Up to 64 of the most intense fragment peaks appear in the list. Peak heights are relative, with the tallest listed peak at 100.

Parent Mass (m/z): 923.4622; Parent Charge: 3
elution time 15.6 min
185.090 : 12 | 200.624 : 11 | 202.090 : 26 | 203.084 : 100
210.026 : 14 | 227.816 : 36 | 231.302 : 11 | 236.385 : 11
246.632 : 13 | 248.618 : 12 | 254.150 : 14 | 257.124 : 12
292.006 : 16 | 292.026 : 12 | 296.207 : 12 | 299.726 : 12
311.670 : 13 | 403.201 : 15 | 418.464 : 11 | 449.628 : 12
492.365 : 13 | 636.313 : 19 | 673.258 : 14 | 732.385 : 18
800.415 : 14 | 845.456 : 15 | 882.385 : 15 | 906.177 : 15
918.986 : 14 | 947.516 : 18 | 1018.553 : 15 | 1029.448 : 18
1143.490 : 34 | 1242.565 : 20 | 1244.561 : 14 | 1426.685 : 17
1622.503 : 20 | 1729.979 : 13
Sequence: ASIYNAVPLEGVQALVNFMDDFAQR - 90%
Mods: none; Elemental formula: C124H190N32O38S; Explained intensity: 20%; Cleavages seen: 6 of 24
What each peak is: 254.150 -> b3-H2O; 636.313 -> y5; 882.385 -> y7; 1029.448 -> y8; 1143.490 -> y9; 1242.565 -> y10; 1426.685 -> y12

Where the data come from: Digest: trypsin. The measurements were made on Orbitrap Exploris 240.